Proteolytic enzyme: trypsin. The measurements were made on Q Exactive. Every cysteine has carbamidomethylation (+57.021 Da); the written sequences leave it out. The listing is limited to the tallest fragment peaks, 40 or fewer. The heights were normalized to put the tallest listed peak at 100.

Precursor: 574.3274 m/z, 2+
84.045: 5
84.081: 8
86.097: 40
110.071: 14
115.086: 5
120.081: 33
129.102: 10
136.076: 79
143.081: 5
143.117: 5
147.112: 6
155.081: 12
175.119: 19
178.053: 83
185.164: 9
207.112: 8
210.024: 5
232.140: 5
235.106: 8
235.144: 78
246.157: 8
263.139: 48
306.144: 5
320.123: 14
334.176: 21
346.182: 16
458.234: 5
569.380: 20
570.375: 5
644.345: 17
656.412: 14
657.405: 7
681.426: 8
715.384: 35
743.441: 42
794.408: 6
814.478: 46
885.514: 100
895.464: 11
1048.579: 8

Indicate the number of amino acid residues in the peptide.
11 residues long.

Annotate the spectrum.
175.119 y1 +R, 569.380 y5, 656.412 y6 +S, 743.441 y7 +S, 814.478 y8 +A, 885.514 y9 +A, 1048.579 y10 +Y, 263.139 b2 +VY, 334.176 b3 +A, 235.144 a2, 115.086 internal AA-CO, 143.081 internal AA, 207.112 internal YA-CO, 235.106 internal YA, 306.144 internal YAA, 86.097 imm(L/I), 136.076 imm(Y)

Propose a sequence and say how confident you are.
VYAASSPALLR, probability 99%